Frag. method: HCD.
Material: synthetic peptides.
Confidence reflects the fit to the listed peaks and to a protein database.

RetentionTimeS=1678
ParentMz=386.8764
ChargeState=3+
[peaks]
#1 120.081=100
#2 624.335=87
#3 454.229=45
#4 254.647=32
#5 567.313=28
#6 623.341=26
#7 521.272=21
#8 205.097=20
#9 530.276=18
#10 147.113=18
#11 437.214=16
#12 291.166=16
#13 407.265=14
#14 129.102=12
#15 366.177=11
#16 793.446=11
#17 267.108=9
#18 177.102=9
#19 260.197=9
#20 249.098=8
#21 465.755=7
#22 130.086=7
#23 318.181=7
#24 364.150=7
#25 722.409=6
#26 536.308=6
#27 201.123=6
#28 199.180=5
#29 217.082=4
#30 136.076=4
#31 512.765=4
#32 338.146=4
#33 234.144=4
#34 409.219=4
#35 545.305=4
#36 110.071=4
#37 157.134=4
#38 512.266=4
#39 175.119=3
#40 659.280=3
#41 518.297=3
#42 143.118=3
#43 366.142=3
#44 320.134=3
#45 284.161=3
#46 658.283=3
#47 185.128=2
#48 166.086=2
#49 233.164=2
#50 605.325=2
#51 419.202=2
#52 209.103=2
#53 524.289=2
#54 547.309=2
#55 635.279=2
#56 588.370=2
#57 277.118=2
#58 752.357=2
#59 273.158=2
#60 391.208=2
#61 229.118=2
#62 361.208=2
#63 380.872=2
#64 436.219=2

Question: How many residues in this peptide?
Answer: 10 residues long.

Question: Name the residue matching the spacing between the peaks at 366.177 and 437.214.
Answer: That is a gap of 71.037, so it matches alanine (A) (residue mass 71.037).

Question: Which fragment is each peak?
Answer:
m/z 147.113: y1
m/z 260.197: y2
m/z 407.265: y3
m/z 536.308: y4
m/z 623.341: y5
m/z 722.409: y6
m/z 793.446: y7
m/z 465.755: y8²⁺
m/z 530.276: y9²⁺
m/z 229.118: b2
m/z 366.177: b3
m/z 437.214: b4
m/z 752.357: b7
m/z 129.102: y1-H2O
m/z 130.086: y1-NH3
m/z 518.297: y4-H2O
m/z 605.325: y5-H2O
m/z 521.272: y9-H2O²⁺
m/z 419.202: b4-H2O
m/z 201.123: a2
m/z 409.219: a4
m/z 380.872: p-H2O³⁺
m/z 209.103: int HA
m/z 217.082: int SE
m/z 249.098: int EH-H2O
m/z 267.108: int EH
m/z 277.118: int EF
m/z 320.134: int EHA-H2O
m/z 338.146: int EHA
m/z 364.150: int SEF
m/z 110.071: imm(H)
m/z 120.081: imm(F)

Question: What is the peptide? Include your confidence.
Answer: VEHAVSEFIK, confident